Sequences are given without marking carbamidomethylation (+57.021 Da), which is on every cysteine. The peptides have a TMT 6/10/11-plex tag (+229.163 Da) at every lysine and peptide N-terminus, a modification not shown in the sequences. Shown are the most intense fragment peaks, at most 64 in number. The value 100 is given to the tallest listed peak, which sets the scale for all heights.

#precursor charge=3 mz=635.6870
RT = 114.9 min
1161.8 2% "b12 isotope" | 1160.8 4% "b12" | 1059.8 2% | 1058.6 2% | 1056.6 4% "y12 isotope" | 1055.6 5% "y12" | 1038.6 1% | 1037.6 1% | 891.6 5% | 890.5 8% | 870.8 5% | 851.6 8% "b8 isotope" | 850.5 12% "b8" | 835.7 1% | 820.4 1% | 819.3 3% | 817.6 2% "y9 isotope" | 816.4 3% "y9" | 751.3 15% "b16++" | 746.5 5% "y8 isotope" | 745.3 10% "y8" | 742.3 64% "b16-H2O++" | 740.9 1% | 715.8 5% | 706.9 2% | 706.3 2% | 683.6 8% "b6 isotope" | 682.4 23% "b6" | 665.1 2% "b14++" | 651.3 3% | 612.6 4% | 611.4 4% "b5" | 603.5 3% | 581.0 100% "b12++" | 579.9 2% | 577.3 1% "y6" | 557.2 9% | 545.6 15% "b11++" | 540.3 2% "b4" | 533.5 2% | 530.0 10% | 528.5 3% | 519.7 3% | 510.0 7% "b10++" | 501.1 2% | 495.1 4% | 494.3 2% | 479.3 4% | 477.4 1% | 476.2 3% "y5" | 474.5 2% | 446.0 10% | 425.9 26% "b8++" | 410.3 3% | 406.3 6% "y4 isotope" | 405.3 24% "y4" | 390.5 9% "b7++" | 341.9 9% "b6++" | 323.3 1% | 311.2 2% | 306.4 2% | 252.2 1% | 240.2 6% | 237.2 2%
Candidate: APAAAAPAPAAAPATAPAAF
Conf.: probable, 90%
Other possibilities: none close
Mass error: +1.7 ppm | Share of listed intensity explained: 76% | Cleavages seen: 11 of 19 | Observed mass: 1904.039 Da

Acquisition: The analysed material came from Paratrimastix pyriformis. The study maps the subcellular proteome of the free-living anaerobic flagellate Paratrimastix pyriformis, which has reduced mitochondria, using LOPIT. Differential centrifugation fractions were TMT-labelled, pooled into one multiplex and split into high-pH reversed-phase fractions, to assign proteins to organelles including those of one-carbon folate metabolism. Conditions of this sample: material: cells; tmt channels: differential centrifugation subcellular fractions (LOPIT). Digestion of the proteins employed trypsin. Run on Orbitrap Fusion, fragmented with CID. Fragment m/z values are accurate only to about 0.5.